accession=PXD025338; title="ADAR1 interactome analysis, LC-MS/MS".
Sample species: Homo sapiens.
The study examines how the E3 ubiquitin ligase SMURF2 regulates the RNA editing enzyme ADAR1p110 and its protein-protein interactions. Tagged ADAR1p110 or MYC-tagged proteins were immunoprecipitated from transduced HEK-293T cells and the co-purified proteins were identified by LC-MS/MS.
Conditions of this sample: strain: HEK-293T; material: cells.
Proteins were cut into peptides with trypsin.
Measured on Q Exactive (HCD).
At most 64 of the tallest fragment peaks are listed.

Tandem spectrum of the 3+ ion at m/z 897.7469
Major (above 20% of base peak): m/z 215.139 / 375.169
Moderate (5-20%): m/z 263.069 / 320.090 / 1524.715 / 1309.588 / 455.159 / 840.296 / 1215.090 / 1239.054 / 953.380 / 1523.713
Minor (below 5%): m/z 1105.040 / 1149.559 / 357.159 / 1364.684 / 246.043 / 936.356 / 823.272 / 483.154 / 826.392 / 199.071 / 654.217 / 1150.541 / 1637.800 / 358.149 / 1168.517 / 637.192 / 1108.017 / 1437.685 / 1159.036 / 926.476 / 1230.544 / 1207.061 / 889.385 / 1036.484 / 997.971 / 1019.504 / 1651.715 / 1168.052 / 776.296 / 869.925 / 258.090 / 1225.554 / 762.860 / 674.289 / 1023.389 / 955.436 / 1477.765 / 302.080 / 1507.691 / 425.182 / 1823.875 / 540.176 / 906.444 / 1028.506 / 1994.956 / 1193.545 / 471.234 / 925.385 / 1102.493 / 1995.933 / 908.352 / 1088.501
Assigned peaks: y2 +PV at 215.139, y3 +C[Carbamidomethyl] at 375.169, y12 at 1523.713, y14^2 +SK at 869.925, y15^2 +I at 926.476, y16^2 +W at 1019.504, y18^2 +GN at 1105.040, y20^2 +GY at 1215.090, b2 +DM[Oxidation] at 263.069, b3 +G at 320.090, b4 +Y at 483.154, b5 +G at 540.176, b6 +N at 654.217, b7 +W at 840.296, b8 +I at 953.380, b10 +SK at 1168.517, b14 at 1651.715, b18^2 at 1102.493, b19^2 +L at 1159.036, b20^2 +C[Carbamidomethyl] at 1239.054, y3-H2O at 357.159, b2-CH4SO at 199.071, b3-H2O at 302.080, b6-NH3 at 637.192, b7-CH4SO at 776.296, b7-NH3 at 823.272, b8-CH4SO at 889.385, b8-NH3 at 936.356, b9-NH3 at 1023.389, b20-NH3^2 at 1230.544, a4 at 455.159, a8 at 925.385, int. C[Carbamidomethyl]P at 258.090, int. GNW at 358.149, int. NFY at 425.182, int. GNWI at 471.234
Interpretation: DM[Oxidation]GYGNWISKPQEEKNFYLC[Carbamidomethyl]PV (99%)
Molecular formula: C121H175N29O37S2; Theoretical neutral mass: 2690.2145 Da; Precursor mass error: +1.6 ppm; Matched intensity: 75%; Bond coverage: 12 of 21; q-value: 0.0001; From protein: Double-stranded RNA-specific adenosine deaminase (ADAR, P55265); Location: 1205-1226; Measured neutral mass: 2690.219 Da; Order not shown by the fragments: D1-M2, S9-K10, P11-E14, K15-Y18, P21-V22